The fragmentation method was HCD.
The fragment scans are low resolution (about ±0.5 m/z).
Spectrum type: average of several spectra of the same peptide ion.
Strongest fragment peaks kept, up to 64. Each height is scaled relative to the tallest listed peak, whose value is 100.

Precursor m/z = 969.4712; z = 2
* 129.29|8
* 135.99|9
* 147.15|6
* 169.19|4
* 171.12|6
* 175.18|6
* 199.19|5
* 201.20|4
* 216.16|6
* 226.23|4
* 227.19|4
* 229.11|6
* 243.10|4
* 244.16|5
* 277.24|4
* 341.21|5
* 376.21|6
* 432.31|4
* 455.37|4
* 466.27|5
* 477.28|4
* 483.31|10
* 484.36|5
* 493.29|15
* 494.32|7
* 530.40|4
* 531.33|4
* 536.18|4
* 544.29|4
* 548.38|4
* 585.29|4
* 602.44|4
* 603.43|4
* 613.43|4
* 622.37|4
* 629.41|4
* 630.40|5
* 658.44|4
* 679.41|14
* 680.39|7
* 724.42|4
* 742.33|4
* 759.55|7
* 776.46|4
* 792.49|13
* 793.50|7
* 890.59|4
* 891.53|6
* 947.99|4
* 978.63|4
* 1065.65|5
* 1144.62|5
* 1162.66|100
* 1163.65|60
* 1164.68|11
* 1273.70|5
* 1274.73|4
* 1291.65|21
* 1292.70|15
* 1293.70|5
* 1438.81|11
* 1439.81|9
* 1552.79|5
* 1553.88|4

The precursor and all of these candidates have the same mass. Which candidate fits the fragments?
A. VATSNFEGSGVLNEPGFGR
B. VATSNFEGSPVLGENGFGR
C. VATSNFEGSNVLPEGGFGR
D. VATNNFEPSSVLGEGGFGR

D fits best.

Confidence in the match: 99%
Peak identities:
ion	m/z
y1	175.18
y5	493.29
y6	622.37
y7	679.41
y8	792.49
y9	891.53
y10	978.63
y11	1065.65
y12	1162.66
y13	1291.65
y14	1438.81
y15	1552.79
b2	171.12
b7	776.46
y12-H2O	1144.62
y13-H2O	1273.70
b5-NH3	483.31
b6-H2O	629.41
b6-NH3	630.40
a3	244.16
y5 M+1	494.32
y7 M+1	680.39
y8 M+1	793.50
y12 M+1	1163.65
y13 M+1	1292.70
y14 M+1	1439.81
y15 M+1	1553.88